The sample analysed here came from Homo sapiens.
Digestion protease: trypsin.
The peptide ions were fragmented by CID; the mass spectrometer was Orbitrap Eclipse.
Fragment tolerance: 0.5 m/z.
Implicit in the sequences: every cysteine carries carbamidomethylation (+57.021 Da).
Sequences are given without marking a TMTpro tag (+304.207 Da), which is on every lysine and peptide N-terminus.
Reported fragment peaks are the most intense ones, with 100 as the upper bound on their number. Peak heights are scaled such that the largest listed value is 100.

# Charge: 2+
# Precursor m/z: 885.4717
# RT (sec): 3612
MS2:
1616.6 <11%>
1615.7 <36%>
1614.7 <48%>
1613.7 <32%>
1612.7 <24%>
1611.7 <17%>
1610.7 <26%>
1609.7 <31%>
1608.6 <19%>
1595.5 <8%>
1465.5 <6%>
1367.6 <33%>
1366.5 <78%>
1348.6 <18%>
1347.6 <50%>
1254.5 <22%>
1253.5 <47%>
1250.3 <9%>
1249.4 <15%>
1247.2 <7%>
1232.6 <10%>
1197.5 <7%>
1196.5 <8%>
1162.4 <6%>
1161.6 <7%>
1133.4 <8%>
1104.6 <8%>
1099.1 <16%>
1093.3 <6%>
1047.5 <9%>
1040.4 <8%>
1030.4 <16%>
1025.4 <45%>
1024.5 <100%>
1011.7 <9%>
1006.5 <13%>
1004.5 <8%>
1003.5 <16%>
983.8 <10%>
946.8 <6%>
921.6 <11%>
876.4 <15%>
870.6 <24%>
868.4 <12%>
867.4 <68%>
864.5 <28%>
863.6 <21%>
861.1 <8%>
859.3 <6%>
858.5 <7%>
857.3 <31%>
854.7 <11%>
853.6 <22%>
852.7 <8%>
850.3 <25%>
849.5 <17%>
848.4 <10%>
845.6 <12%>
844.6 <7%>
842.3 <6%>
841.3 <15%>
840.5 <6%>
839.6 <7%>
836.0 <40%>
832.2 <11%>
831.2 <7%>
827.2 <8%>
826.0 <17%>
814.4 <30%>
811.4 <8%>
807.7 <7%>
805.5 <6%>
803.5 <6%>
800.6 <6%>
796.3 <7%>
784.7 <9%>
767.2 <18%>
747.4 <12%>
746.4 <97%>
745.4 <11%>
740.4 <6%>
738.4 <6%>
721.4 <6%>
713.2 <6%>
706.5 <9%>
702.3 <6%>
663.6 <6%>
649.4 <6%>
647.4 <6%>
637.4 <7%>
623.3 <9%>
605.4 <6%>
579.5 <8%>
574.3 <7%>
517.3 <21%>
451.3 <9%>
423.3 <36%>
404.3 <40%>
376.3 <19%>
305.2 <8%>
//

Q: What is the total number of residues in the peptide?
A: Residues: 15.

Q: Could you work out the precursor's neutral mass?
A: Neutral mass: 1768.929 Da; formula: (m/z − 1.00728) × 2.

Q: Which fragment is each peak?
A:
y(3) +TFR 423.3
y(10) 1024.5
y(12) +GD 1196.5
y(13) +G 1253.5
y(14) +I 1366.5
b(1) +V 404.3
b(2) +I 517.3
b(3) +G 574.3
b(5) +GD 746.4
b(6) +G 803.5
b(8) +SL 1003.5
b(9) +T 1104.6
b(10) +G 1161.6
b(11) +A 1232.6
b(12) +D 1347.6
y(2)-NH3 305.2
y(10)-H2O 1006.5
a(1) 376.3
p-H2O²⁺ 876.4
b(5)+i 747.4
b(8)+i 1004.5
y(10)+i 1025.4
b(10)+i 1162.4
y(12)+i 1197.5
y(13)+i 1254.5
y(14)+i 1367.6

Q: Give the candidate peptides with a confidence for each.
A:
  VIGGDGSLTGADTFR: 99%